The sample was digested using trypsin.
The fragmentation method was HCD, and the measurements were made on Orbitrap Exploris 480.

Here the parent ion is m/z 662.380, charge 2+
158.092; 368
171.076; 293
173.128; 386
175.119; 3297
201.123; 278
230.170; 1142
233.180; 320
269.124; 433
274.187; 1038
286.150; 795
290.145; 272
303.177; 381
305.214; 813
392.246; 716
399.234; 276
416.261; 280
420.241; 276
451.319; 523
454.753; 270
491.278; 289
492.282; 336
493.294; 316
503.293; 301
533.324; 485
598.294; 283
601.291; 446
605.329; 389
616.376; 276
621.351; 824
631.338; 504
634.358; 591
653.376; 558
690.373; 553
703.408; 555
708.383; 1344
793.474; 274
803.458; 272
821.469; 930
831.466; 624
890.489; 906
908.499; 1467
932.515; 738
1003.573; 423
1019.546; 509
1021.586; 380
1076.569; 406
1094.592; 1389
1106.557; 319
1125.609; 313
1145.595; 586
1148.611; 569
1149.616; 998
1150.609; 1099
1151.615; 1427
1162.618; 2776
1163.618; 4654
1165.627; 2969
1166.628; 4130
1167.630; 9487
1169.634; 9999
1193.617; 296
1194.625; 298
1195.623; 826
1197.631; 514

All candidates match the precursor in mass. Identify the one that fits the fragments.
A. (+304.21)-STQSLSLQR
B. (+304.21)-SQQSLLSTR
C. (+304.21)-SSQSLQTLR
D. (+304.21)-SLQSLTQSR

Select A ((+304.21)-STQSLSLQR). b and y ions that find a matching peak: 15 for A, 3 for B, 3 for C and 3 for D.

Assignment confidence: 0.99
Labelled peaks:
y1-17	158.092
y1	175.119
y2-17	286.150
y2	303.177
tag ion	305.214
b1	392.246
y3-17	399.234
y3	416.261
b2	493.294
y4	503.293
y5	616.376
b3	621.351
precursor-18(2+)	653.376
b4-18	690.373
y6	703.408
b4	708.383
a5	793.474
b5-18	803.458
b5	821.469
y7	831.466
b6-18	890.489
b6	908.499
y8	932.515
b7-18	1003.573
b7	1021.586